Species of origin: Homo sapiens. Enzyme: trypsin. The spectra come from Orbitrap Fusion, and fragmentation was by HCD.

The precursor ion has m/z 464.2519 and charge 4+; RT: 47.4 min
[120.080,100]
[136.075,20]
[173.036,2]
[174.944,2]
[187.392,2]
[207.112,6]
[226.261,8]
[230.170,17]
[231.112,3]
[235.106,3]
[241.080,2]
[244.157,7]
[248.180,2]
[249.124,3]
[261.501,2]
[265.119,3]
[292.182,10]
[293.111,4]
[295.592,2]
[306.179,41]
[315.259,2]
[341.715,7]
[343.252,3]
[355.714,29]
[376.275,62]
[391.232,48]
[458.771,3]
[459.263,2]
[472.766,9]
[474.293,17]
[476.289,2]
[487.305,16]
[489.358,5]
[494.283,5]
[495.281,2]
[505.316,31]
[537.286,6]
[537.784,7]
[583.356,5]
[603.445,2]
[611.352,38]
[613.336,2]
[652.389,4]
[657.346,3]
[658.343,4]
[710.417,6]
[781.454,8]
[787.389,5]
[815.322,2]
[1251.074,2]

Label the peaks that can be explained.
376.275 y_1; 505.316 y_2; 652.389 y_3; 343.252 b_1; 474.293 b_2; 611.352 b_3; 306.179 b_3(2+); 710.417 b_4; 355.714 b_4(2+); 781.454 b_5; 391.232 b_5(2+); 472.766 b_6(2+); 537.286 b_7(2+); 487.305 y_2-H2O; 244.157 y_2-H2O(2+); 315.259 a_1; 583.356 a_3; 207.112 internal-AY-CO; 235.106 internal-AY; 265.119 internal-YE-CO; 293.111 internal-YE; 120.080 F immonium; 136.075 Y immonium; 230.170 cleaved tag; 537.784 b_7(2+) 13C

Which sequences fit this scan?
{"[TMT6plex]-LMHVAYEEFEK[TMT6plex]": "99%"}

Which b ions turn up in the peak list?
b1, b2, b3, b4, b5, b6 and b7.

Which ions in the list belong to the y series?
y1, y2 and y3.

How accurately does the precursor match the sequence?
The m/z should be 464.2523 in theory, so the error is -0.8 ppm.